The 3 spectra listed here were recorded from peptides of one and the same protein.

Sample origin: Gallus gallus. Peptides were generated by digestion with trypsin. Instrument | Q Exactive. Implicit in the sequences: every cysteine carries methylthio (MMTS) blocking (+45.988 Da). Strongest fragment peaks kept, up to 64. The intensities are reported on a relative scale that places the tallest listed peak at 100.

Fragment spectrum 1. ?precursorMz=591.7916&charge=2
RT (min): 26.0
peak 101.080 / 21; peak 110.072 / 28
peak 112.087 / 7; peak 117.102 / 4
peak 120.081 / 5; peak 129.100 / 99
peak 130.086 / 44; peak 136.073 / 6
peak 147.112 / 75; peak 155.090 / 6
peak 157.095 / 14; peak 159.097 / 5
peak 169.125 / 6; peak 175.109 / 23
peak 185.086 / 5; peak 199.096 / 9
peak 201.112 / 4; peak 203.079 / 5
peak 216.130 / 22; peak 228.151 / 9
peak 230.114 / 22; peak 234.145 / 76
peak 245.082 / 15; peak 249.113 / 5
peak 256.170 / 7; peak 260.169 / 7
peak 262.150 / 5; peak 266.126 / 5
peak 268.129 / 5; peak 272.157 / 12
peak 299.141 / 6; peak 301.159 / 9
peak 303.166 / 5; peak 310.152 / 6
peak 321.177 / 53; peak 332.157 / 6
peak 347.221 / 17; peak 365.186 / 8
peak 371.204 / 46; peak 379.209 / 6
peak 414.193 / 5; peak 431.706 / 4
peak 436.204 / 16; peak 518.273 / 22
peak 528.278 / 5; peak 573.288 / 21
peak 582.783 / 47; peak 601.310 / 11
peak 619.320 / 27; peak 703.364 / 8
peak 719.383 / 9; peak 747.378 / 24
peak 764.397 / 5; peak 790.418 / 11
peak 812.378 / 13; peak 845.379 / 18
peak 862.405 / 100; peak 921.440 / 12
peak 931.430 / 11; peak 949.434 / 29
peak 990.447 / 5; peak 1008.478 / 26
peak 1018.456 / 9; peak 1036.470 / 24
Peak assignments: 147.11 is y1, 234.15 is y2, 321.18 is y3, 436.20 is y4, 812.38 is y7, 371.20 is b3, 518.27 is b4, 619.32 is b5, 747.38 is b6, 862.41 is b7, 431.71 is b7(2+), 949.43 is b8, 1036.47 is b9, 130.09 is y1-17, 303.17 is y3-18, 601.31 is b5-18, 301.16 is b5-18(2+), 365.19 is b6-18(2+), 845.38 is b7-17, 931.43 is b8-18, 1018.46 is b9-18, 719.38 is a6, 921.44 is a8, 1008.48 is a9, 582.78 is parent-18(2+), 230.11 is int TQ, 112.09 is R-17 immonium, 120.08 is F immonium
Top hit: RVDFTQDSSK (99%)

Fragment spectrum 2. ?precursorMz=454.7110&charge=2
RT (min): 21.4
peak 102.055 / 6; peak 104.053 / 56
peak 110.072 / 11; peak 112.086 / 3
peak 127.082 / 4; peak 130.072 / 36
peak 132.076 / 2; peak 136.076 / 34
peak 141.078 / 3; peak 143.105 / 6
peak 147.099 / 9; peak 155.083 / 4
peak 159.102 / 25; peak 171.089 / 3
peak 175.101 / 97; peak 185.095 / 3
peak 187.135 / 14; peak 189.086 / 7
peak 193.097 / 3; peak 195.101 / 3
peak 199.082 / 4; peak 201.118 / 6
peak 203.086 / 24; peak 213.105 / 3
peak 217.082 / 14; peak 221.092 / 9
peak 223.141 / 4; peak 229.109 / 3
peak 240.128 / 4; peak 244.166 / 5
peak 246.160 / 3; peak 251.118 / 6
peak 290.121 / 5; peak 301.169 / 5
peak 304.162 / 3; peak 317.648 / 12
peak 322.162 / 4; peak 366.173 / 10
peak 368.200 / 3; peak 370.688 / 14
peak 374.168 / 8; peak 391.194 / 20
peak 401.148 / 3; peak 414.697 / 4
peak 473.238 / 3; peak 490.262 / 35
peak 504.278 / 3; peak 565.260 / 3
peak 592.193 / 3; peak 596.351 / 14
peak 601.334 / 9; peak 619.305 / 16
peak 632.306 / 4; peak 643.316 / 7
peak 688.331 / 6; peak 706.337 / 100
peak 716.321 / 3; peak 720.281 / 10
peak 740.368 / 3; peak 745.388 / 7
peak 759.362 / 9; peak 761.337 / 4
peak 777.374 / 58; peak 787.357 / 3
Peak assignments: 304.16 is y2, 391.19 is y3, 490.26 is y4, 619.31 is y5, 706.34 is y6, 777.37 is y7, 203.09 is b2, 374.17 is y3-17, 473.24 is y4-17, 688.33 is y6-18, 759.36 is y7-18, 401.15 is b4-18, 189.09 is int SE-28, 217.08 is int SE, 102.06 is E immonium, 104.05 is M immonium, 112.09 is R-17 immonium
Top hit: MASEVSER (99%)

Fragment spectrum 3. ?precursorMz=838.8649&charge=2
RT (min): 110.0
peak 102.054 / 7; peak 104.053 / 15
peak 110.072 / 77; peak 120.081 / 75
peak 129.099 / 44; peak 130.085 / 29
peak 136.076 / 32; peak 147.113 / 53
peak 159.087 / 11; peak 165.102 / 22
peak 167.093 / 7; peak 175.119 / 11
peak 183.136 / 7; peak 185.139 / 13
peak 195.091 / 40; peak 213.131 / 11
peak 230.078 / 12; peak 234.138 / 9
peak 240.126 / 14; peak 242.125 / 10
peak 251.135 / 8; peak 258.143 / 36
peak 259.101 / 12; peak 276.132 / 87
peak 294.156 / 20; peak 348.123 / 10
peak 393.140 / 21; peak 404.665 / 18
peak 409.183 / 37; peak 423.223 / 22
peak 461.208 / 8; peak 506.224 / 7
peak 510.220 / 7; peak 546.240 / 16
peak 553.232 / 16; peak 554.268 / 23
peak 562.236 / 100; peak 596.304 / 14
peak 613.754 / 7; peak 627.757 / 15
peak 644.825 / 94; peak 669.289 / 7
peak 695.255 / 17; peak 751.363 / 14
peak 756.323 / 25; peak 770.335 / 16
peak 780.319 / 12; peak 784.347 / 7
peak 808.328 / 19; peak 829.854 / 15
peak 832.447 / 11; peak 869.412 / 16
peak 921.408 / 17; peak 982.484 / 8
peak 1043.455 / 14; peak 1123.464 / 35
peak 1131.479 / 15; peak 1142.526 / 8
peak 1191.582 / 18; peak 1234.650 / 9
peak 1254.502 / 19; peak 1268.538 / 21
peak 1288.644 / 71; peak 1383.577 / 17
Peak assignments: 147.11 is y1, 423.22 is y3, 554.27 is y4, 669.29 is y5, 756.32 is y6, 869.41 is y7, 982.48 is y8, 1131.48 is y9, 1268.54 is y10, 1383.58 is y11, 770.34 is y13(2+), 195.09 is b2, 294.16 is b3, 409.18 is b4, 546.24 is b5, 808.33 is b7, 404.67 is b7(2+), 921.41 is b8, 461.21 is b8(2+), 1123.46 is b10, 562.24 is b10(2+), 1254.50 is b11, 627.76 is b11(2+), 130.09 is y1-17, 258.14 is y2-18, 553.23 is b10-18(2+), 167.09 is a2, 829.85 is parent-18(2+), 102.05 is E immonium, 104.05 is M immonium, 110.07 is H immonium, 120.08 is F immonium
Top hit: HGVDHCIISDMFEK (99%)

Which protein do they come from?
Spliceosome associated factor 3, U4/U6 recycling protein (SART3, A0A8V0ZQW6).

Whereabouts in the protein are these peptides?
MASEVSER (114-121), HGVDHCIISDMFEK (365-378), RVDFTQDSSK (404-413).

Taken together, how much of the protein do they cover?
In residues: 32 of 935, or 3%.